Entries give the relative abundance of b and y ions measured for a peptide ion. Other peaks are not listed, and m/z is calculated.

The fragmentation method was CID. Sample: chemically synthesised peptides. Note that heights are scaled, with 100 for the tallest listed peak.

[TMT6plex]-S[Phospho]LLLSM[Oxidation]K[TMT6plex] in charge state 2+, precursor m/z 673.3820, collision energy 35
362.217 : 3.0% y4²⁺
376.276 : 100.0% y1
397.169 : 39.0% b1
475.301 : 9.0% y6²⁺
510.253 : 19.0% b2
523.311 : 40.0% y2
610.343 : 98.0% y3
723.427 : 51.0% y4
736.421 : 78.0% b4
823.453 : 11.0% b5
836.511 : 45.0% y5
949.595 : 63.0% y6
970.488 : 22.0% b6

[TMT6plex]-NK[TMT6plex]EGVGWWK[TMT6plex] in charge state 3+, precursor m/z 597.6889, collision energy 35
344.213 : 7.0% b1
351.239 : 14.0% b2²⁺
374.721 : 2.0% y3²⁺
376.276 : 40.0% y1
415.760 : 62.0% b3²⁺
444.271 : 79.0% b4²⁺
493.805 : 65.0% b5²⁺
522.316 : 100.0% b6²⁺
545.798 : 8.0% y7²⁺
562.355 : 93.0% y2
615.356 : 42.0% b7²⁺
701.471 : 2.0% b2
708.395 : 21.0% b8²⁺
724.427 : 25.0% y8²⁺
748.434 : 25.0% y3
805.456 : 85.0% y4
830.514 : 11.0% b3
887.535 : 6.0% b4
904.524 : 7.0% y5
961.546 : 30.0% y6
986.604 : 6.0% b5
1043.625 : 8.0% b6
1090.588 : 7.0% y7
1229.704 : 5.0% b7
1415.784 : 1.0% b8

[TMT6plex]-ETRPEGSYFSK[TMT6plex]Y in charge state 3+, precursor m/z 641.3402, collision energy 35
308.684 : 15.1% b3²⁺
357.211 : 3.8% b4²⁺
359.213 : 26.4% b1
421.732 : 56.6% b5²⁺
450.243 : 7.6% b6²⁺
460.260 : 5.7% b2
468.755 : 1.9% y5²⁺
493.759 : 9.4% b7²⁺
539.339 : 22.6% y2
540.782 : 5.7% y7²⁺
575.291 : 22.6% b8²⁺
605.303 : 1.9% y8²⁺
616.362 : 11.3% b3
626.371 : 86.8% y3
648.825 : 7.6% b9²⁺
653.829 : 3.8% y9²⁺
692.341 : 9.4% b10²⁺
731.880 : 7.6% y10²⁺
773.440 : 47.2% y4
782.404 : 100.0% y11²⁺
842.457 : 7.6% b5
870.970 : 3.8% b11²⁺
899.478 : 9.4% b6
936.503 : 15.1% y5
1023.535 : 5.7% y6
1080.556 : 28.3% y7
1149.574 : 3.8% b8
1296.642 : 1.9% b9
1306.652 : 11.3% y9

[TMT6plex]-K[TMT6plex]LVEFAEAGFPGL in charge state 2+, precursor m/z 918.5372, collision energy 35
286.176 : 6.0% y3
433.245 : 1.0% y4
573.868 : 5.0% b6²⁺
587.428 : 1.0% b1
638.389 : 13.0% b7²⁺
673.908 : 23.0% b8²⁺
700.512 : 1.0% b2
702.419 : 73.0% b9²⁺
761.383 : 3.0% y8
775.953 : 100.0% b10²⁺
799.581 : 3.0% b3
824.479 : 4.0% b11²⁺
852.990 : 8.0% b12²⁺
928.623 : 2.0% b4
1075.692 : 2.0% b5
1146.729 : 5.0% b6
1275.771 : 5.0% b7
1346.808 : 5.0% b8
1403.830 : 4.0% b9
1550.898 : 20.0% b10

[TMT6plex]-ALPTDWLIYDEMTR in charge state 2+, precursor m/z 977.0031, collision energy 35
301.207 : 24.0% b1
407.207 : 6.0% y3
414.291 : 49.0% b2
511.344 : 1.0% b3
536.250 : 41.0% y4
612.392 : 4.0% b4
651.277 : 6.0% y5
727.419 : 100.0% b5
770.361 : 1.0% y12²⁺
814.340 : 15.0% y6
826.903 : 3.0% y13²⁺
913.498 : 15.0% b6
927.424 : 13.0% y7
1026.582 : 15.0% b7
1040.508 : 7.0% y8
1139.666 : 19.0% b8
1226.587 : 99.0% y9
1302.729 : 7.0% b9
1341.614 : 5.0% y10
1417.756 : 30.0% b10
1442.662 : 3.0% y11
1539.715 : 77.0% y12
1546.799 : 5.0% b11
1652.799 : 11.0% y13
1677.840 : 1.0% b12
1778.887 : 4.0% b13

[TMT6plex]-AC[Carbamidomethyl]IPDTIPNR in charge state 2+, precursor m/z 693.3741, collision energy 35
301.207 : 6.0% b1
386.215 : 8.0% y3
461.238 : 15.0% b2
499.299 : 3.0% y4
574.322 : 23.0% b3
600.346 : 100.0% y5
671.375 : 6.0% b4
715.373 : 1.0% y6
786.402 : 87.0% b5
812.426 : 27.0% y7
887.449 : 8.0% b6
925.510 : 5.0% y8
1000.534 : 23.0% b7
1085.541 : 9.0% y9
1211.629 : 4.0% b9

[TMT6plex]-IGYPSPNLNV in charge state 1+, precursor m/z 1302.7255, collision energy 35
400.276 : 15.0% b2
556.309 : 39.0% y5
563.339 : 85.0% b3
643.341 : 4.0% y6
660.392 : 6.0% b4
740.394 : 93.0% y7
747.424 : 69.0% b5
844.477 : 2.0% b6
903.457 : 20.0% y8
958.520 : 40.0% b7
960.479 : 43.0% y9
1071.604 : 70.0% b8
1185.646 : 100.0% b9

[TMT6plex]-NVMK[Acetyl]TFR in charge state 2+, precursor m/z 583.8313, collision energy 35
175.119 : 21.0% y1
322.187 : 15.0% y2
344.213 : 66.0% b1
362.694 : 2.0% y5²⁺
372.717 : 12.0% b4²⁺
423.235 : 34.0% y3
443.282 : 58.0% b2
496.775 : 3.0% b6²⁺
574.322 : 88.0% b3
593.341 : 23.0% y4
724.381 : 67.0% y5
744.428 : 100.0% b4
823.449 : 59.0% y6
845.475 : 96.0% b5
992.544 : 42.0% b6

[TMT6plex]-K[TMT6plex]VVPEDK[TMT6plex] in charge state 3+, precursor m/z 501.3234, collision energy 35
246.155 : 1.0% y2²⁺
294.218 : 13.0% b1²⁺
343.752 : 68.0% b2²⁺
359.203 : 10.0% y4²⁺
376.276 : 25.0% y1
393.286 : 100.0% b3²⁺
408.737 : 2.0% y5²⁺
441.812 : 4.0% b4²⁺
458.271 : 17.0% y6²⁺
491.303 : 21.0% y2
506.334 : 2.0% b5²⁺
563.847 : 26.0% b6²⁺
587.428 : 6.0% b1
620.345 : 5.0% y3
686.497 : 6.0% b2
717.398 : 77.0% y4
785.565 : 7.0% b3
816.466 : 5.0% y5
915.535 : 2.0% y6

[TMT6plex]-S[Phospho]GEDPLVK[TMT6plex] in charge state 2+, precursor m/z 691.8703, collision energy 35
343.244 : 4.0% y4²⁺
376.276 : 79.0% y1
397.169 : 10.0% b1
400.758 : 2.0% y5²⁺
454.190 : 1.0% b2
465.279 : 1.0% y6²⁺
475.344 : 20.0% y2
493.790 : 2.0% y7²⁺
583.233 : 14.0% b3
588.428 : 7.0% y3
685.481 : 100.0% y4
698.260 : 28.0% b4
800.508 : 13.0% y5
908.396 : 4.0% b6
929.551 : 3.0% y6
986.572 : 15.0% y7
1007.465 : 21.0% b7